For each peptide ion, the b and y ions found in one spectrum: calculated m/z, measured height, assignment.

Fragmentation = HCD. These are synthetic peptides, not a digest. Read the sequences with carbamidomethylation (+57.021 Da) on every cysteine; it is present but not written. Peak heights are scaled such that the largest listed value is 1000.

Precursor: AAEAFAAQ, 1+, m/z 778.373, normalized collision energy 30
BEGIN PEAKS
mass=143.081;height=100 b2
mass=147.076;height=390 y1
mass=218.114;height=300 y2
mass=272.124;height=310 b3
mass=289.151;height=140 y3
mass=343.161;height=400 b4
mass=436.219;height=230 y4
mass=490.230;height=750 b5
mass=507.256;height=80 y5
mass=561.267;height=1000 b6
mass=632.304;height=590 b7
END PEAKS

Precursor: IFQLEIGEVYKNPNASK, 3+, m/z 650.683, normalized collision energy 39
BEGIN PEAKS
mass=147.113;height=200 y1
mass=234.145;height=280 y2
mass=261.160;height=260 b2
mass=305.182;height=210 y3
mass=379.711;height=30 y7 2+
mass=389.218;height=250 b3
mass=419.225;height=110 y4
mass=461.243;height=40 y8 2+
mass=502.302;height=10 b4
mass=510.777;height=50 y9 2+
mass=516.278;height=1000 y5
mass=575.299;height=30 y10 2+
mass=603.809;height=150 y11 2+
mass=630.321;height=520 y6
mass=660.351;height=100 y12 2+
mass=660.864;height=50 b11 2+
mass=724.873;height=40 y13 2+
mass=758.416;height=260 y7
mass=781.415;height=30 y14 2+
mass=902.467;height=20 b16 2+
mass=921.479;height=330 y8
mass=1020.547;height=140 y9
mass=1149.590;height=40 y10
mass=1206.611;height=210 y11
mass=1319.695;height=80 y12
mass=1320.720;height=40 b11
mass=1448.738;height=30 y13
END PEAKS

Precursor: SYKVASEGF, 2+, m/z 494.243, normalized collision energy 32
BEGIN PEAKS
mass=166.086;height=870 y1
mass=223.108;height=1000 y2
mass=251.103;height=40 b2
mass=379.198;height=40 b3
mass=439.182;height=30 y4
mass=478.266;height=140 b4
mass=510.219;height=30 y5
mass=549.303;height=120 b5
mass=636.335;height=80 b6
mass=737.383;height=260 y7
mass=765.378;height=50 b7
mass=822.399;height=70 b8
END PEAKS

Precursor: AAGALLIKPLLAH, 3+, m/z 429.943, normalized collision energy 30
BEGIN PEAKS
mass=143.081;height=470 b2
mass=156.077;height=1000 y1
mass=200.103;height=260 b3
mass=227.114;height=390 y2
mass=271.140;height=50 b4
mass=275.671;height=80 y5 2+
mass=339.719;height=90 y6 2+
mass=340.198;height=150 y3
mass=384.224;height=50 b5
mass=452.803;height=150 y8 2+
mass=453.282;height=90 y4
mass=497.308;height=20 b6
mass=509.345;height=190 y9 2+
mass=544.863;height=70 y10 2+
mass=550.335;height=760 y5
mass=573.374;height=450 y11 2+
mass=608.892;height=180 y12 2+
mass=678.430;height=460 y6
mass=791.514;height=380 y7
mass=904.598;height=190 y8
mass=1017.682;height=30 y9
mass=1061.708;height=40 b11
END PEAKS